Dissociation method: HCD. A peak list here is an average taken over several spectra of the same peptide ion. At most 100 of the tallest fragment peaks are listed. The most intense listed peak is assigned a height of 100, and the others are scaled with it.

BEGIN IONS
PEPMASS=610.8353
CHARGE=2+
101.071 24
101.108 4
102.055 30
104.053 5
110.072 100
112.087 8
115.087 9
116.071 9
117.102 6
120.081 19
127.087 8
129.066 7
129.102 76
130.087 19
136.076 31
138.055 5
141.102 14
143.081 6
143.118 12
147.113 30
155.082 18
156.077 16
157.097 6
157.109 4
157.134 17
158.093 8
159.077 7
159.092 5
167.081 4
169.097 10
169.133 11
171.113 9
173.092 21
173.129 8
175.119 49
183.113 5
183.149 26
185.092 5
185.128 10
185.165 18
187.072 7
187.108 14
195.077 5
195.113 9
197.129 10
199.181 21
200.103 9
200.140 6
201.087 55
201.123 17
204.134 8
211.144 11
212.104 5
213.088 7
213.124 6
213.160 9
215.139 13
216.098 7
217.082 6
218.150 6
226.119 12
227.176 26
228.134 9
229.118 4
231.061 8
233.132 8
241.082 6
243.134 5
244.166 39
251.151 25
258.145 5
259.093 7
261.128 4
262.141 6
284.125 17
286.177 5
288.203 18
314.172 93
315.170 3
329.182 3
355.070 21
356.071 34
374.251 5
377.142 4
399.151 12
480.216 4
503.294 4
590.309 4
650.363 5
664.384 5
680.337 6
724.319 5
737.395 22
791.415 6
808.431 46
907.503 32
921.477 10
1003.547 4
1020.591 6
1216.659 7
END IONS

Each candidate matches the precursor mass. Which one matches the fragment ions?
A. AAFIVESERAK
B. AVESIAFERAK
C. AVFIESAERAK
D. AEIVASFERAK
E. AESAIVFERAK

D, sequence AEIVASFERAK. Per candidate, the matched b and y ions number 7 for A, 7 for B, 6 for C, 11 for D and 8 for E.

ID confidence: 99%
Peak assignments: [(314.172, "b3"), (129.102, "y1-H2O"), (201.087, "b2"), (808.431, "y7"), (907.503, "y8"), (147.113, "y1"), (102.055, "E immonium"), (737.395, "y6"), (173.092, "a2"), (120.081, "F immonium"), (130.087, "y1-NH3"), (201.123, "y2-NH3"), (112.087, "R-NH3 immonium"), (1020.591, "y9"), (218.150, "y2"), (200.140, "y2-H2O"), (286.177, "a3"), (374.251, "y3"), (258.145, "internal VAS"), (650.363, "y5"), (101.108, "K immonium"), (503.294, "y4"), (315.170, "b3 13C")]